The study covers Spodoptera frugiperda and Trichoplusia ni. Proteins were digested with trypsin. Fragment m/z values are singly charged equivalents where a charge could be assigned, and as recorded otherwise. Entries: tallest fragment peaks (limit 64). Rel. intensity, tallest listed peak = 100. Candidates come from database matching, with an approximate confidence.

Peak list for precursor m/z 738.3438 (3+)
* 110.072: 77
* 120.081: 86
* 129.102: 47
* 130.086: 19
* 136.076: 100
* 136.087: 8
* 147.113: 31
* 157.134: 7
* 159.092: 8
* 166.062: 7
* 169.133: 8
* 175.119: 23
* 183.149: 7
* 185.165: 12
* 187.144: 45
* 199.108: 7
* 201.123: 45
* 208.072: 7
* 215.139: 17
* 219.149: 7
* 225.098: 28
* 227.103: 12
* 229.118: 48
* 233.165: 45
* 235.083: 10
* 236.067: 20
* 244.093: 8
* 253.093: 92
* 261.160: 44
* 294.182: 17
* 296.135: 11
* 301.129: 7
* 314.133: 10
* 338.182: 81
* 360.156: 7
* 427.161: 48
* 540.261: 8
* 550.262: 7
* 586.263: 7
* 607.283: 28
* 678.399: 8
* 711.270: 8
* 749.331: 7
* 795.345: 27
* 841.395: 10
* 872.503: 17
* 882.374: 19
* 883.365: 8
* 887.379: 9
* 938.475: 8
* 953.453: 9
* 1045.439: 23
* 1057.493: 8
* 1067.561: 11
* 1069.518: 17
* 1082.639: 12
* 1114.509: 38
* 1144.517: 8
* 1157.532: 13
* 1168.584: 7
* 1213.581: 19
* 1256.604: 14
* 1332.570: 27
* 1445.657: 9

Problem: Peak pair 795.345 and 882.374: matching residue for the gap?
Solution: Measured gap 87.029 versus residue mass 87.032: a match to serine (S).

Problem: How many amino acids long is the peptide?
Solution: Residue count: 20.

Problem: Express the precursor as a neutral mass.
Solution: 2212.010 Da. Working: subtract the proton mass 1.00728 from the m/z, then multiply by 3.

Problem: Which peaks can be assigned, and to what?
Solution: 136.08 (Imm-Y) | 338.18 (y2) | 110.07 (Imm-H) | 229.12 (b2) | 201.12 (a2) | 607.28 (y5) | 795.35 (y7) | 1332.57 (y12) | 175.12 (y1) | 1045.44 (y9) | 882.37 (y8) | 1069.52 (b10) | 296.14 (internal-TGH) | 1445.66 (y13) | 1144.52 (y10) | 938.48 (b9) | 1168.58 (b11) | 360.16 (b3) | 550.26 (y4)

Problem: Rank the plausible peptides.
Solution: VEMITGHIGMVYSGMGPDYR (99%)

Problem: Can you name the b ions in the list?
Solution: b2, b3, b9, b10 and b11.

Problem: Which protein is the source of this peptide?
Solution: Proteasome subunit alpha type (LOC118278603, A0A2H1VM92, Spodoptera frugiperda), residues 65 to 84 (not unique: other genes encoding it, 1).

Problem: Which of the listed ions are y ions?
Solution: y1, y2, y4, y5, y7, y8, y9, y10, y12 and y13.